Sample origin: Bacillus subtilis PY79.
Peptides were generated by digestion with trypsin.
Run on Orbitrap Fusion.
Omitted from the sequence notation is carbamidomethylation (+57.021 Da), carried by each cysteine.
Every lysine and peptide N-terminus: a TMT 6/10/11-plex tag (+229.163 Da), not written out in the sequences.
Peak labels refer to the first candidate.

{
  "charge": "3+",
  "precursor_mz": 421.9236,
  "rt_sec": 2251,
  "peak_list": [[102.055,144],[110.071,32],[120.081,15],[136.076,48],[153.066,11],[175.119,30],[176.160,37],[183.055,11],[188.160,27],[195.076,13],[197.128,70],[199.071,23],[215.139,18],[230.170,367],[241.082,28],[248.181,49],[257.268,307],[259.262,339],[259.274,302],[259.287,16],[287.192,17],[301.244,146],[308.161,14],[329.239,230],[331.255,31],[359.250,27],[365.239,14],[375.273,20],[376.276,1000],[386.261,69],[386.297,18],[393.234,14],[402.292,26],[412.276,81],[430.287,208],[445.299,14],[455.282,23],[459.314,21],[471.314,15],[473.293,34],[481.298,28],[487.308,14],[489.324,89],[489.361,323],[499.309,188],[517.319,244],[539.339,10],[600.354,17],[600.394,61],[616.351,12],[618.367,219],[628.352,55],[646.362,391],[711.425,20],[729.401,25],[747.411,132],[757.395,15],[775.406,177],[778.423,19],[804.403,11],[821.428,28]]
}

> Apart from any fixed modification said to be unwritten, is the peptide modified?
No.

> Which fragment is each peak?
102.055 (imm. E), 230.170 (cleaved tag), 301.244 (a1), 329.239 (b1), 359.250 (y1-NH3), 376.276 (y1), 402.292 (a2), 412.276 (b2-H2O), 430.287 (b2), 489.324 (a3), 489.361 (y2), 499.309 (b3-H2O), 517.319 (b3), 600.394 (y3-H2O), 618.367 (a4), 628.352 (b4-H2O), 646.362 (b4), 747.411 (a5), 757.395 (b5-H2O), 775.406 (b5)

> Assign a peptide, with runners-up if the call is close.
VTSEEIK
Confidence in the match: 0.99

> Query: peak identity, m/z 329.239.
The ion at m/z 329.239 is b1, corresponding to the first residue (V), charge 1+.

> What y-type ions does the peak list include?
y1 and y2.

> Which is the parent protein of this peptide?
Alkaline phosphatase 4 (phoA, P19406), residues 382 to 388.

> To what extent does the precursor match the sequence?
That is an error of +0.2 ppm, since the calculated m/z is 421.9235.